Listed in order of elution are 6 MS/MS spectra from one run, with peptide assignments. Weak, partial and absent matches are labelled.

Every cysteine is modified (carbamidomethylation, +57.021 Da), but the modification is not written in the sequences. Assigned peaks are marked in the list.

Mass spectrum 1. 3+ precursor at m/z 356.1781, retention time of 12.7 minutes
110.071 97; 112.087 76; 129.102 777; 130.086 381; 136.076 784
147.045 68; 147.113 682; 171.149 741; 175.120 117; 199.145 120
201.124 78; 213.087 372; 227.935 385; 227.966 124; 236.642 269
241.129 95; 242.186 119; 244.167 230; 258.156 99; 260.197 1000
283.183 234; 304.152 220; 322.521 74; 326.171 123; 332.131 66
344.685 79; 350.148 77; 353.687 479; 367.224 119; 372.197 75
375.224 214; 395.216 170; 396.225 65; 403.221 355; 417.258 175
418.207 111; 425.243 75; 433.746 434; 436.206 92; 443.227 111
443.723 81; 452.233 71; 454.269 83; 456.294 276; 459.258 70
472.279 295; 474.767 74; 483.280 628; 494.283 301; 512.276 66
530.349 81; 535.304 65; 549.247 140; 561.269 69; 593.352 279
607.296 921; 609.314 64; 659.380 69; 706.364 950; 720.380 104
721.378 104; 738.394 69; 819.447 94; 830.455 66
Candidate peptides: no peptide assigned

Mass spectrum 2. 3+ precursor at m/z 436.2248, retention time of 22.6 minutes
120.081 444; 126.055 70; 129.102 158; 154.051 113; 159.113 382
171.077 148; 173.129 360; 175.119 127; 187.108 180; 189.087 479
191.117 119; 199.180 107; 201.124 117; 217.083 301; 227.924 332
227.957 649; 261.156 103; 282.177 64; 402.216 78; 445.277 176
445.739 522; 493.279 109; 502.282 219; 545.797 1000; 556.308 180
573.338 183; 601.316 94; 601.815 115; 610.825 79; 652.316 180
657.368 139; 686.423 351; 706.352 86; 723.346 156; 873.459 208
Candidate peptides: not identified

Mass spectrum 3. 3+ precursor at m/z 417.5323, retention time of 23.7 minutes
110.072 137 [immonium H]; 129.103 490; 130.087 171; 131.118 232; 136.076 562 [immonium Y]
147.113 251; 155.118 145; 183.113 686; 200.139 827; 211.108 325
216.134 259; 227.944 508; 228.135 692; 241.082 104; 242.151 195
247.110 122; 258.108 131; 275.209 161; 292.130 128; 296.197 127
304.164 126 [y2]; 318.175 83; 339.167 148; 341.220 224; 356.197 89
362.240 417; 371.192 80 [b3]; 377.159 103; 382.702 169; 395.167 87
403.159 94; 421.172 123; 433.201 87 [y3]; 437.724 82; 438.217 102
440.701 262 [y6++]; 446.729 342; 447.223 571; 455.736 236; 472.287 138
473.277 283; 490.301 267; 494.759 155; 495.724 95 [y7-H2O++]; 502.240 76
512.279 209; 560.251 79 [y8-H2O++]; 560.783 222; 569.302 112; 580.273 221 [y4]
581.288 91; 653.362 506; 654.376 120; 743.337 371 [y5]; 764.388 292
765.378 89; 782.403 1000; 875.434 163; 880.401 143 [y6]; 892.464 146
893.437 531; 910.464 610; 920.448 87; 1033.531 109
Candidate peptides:
1. IEQHYFEER, probability 85%
2. other, probability 15%
Residues whose order the peaks leave open: I1-Q3, E8-R9

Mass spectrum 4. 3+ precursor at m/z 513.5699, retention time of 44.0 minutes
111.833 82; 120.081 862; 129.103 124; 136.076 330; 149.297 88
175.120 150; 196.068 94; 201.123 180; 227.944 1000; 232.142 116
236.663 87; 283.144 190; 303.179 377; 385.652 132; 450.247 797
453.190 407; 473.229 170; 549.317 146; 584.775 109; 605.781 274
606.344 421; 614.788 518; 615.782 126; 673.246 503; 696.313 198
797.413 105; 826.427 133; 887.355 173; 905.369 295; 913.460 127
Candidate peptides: no peptide assigned

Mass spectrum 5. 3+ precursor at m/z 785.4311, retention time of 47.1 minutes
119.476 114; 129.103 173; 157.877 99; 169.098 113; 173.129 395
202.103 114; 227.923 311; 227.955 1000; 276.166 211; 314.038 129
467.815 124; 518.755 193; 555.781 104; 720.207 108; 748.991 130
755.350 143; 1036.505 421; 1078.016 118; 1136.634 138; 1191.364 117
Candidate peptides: unassigned

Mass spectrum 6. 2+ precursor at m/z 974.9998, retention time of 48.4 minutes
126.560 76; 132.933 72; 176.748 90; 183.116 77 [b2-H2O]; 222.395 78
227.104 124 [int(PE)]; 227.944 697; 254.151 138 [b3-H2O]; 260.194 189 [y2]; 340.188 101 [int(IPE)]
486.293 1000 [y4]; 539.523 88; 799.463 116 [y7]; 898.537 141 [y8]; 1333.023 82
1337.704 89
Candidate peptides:
1. ISAFEENM[Oxidation]IVEAIPELK, probability 90%
Residues whose order the peaks leave open: I1-I9, E11-I13, P14-E15, L16-K17

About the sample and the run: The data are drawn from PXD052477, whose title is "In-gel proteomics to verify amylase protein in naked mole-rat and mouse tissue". Organisms in this study: Mus musculus and Heterocephalus glaber. Sample conditions: extract: in-gel tryptic digest. Peptides were produced with trypsin as the protease. The peptide ions were fragmented by HCD; the mass spectrometer was Orbitrap Exploris 480.